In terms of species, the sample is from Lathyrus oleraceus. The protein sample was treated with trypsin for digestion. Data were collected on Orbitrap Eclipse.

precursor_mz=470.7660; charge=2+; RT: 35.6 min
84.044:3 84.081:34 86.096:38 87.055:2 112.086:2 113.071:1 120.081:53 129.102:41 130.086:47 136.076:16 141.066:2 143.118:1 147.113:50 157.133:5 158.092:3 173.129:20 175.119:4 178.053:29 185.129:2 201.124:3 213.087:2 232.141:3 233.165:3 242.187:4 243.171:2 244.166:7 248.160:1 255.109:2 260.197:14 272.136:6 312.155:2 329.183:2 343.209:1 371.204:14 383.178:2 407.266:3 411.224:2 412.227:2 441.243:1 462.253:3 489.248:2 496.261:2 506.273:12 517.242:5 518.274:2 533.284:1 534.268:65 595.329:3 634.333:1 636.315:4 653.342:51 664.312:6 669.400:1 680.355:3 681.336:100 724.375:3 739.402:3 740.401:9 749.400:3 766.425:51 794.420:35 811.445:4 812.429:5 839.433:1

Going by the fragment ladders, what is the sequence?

A precursor at m/z 470.7660 with charge 2+ means a neutral mass of 939.517 Da.

y ladder, read from the C-terminal end, beginning with water plus a proton (19.018):
y1 147.113: +128.095 = K
y2 260.197: +113.084 = L/I
y3 407.266: +147.069 = F
y5 669.400: +262.134 = maybe V + Y; order not shown
Intact peptide (MH+) less the final y ion: 271.12 = maybe D + R; order not shown

Reading the b ions from the N-terminus, with a proton (1.007) as the start:
b2 272.136: +271.129 = maybe D + R; order not shown
b3 371.204: +99.068 = V
b4 534.268: +163.064 = Y
b5 681.336: +147.068 = F
b6 794.420: +113.084 = L/I
Last b -> MH+ - H2O (whole peptide): 128.09 = K

The steps fix <gap 271.129>VYFLK, where a mass stands for residues that they leave open. Any L could be I.

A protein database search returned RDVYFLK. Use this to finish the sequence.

RD weighs 271.128, for the gap of 271.129.
Total: 939.518 Da calculated, 939.517 Da from the precursor.

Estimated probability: 99%
Fragment matches:
ion	m/z
y(1)	147.113
y(2)	260.197
y(3)	407.266
y(5)	669.400
b(2)	272.136
b(3)	371.204
b(4)	534.268
b(5)	681.336
b(6)	794.420
y(1)-H2O	129.102
y(1)-NH3	130.086
y(2)-H2O	242.187
y(2)-NH3	243.171
b(2)-NH3	255.109
b(4)-NH3	517.242
b(5)-NH3	664.312
a(3)	343.209
a(4)	506.273
a(5)	653.342
a(6)	766.425
precursor-NH3²⁺	462.253
K-NH3 immonium	84.081
L/I immonium	86.096
R-NH3 immonium	112.086
F immonium	120.081
Y immonium	136.076